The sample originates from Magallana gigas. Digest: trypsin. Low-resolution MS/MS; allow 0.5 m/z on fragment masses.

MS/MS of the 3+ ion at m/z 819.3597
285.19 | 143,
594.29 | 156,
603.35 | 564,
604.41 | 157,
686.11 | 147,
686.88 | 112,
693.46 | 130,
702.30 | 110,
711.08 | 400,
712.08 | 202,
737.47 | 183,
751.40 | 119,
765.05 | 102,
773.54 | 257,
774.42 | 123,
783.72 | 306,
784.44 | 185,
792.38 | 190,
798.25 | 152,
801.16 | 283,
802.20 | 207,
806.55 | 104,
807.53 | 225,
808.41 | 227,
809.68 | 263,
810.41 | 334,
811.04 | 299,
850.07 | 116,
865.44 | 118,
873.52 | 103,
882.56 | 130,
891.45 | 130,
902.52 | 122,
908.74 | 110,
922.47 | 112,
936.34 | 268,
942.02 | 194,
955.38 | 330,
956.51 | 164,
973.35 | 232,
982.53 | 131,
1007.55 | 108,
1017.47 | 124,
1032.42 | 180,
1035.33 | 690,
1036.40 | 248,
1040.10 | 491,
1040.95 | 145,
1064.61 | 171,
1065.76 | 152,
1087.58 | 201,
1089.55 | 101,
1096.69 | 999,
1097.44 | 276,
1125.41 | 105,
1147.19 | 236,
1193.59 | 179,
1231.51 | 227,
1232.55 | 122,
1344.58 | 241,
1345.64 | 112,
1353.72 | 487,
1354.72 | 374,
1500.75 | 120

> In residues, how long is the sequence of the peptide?
A total of 21 residues.

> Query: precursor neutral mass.
M = (m/z − 1.00728) × 3 = 2455.057 Da.

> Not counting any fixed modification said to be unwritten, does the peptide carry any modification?
Yes, specifically carbamidomethylation on C5 and oxidation on M14.

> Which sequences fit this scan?
YTIDC(+57.02)THPVEDGIM(+15.99)DVGNFEK - very strong, 99%

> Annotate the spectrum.
594.29  y5
693.46  y6
751.40  b13 2+
783.72  y14 2+
808.41  y7
873.52  b15-H2O 2+ or b7-H2O
882.56  b15 2+
891.45  b7
902.52  y16 2+
955.38  y8
956.51  y8 M+1
982.53  y17 2+
1017.47  b18 2+
1040.10  y18 2+
1087.58  b9
1096.69  y19 2+
1125.41  y10
1147.19  y20 2+

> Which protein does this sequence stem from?
Large ribosomal subunit protein eL22 (A0A8W8JVI9), residues 26 to 46; it is shared, with other genes numbering 1.

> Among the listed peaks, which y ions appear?
y5, y6, y7, y8, y10, y14, y16, y17, y18, y19 and y20.

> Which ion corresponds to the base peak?
Peak m/z 1096.69 -> y19 2+: the last 19 residues (IDCTHPVEDGIMDVGNFEK), charge 2+.

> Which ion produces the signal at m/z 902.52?
m/z: 902.52 | Ion: y16 2+ | Description: the last 16 residues (THPVEDGIMDVGNFEK), charge 2+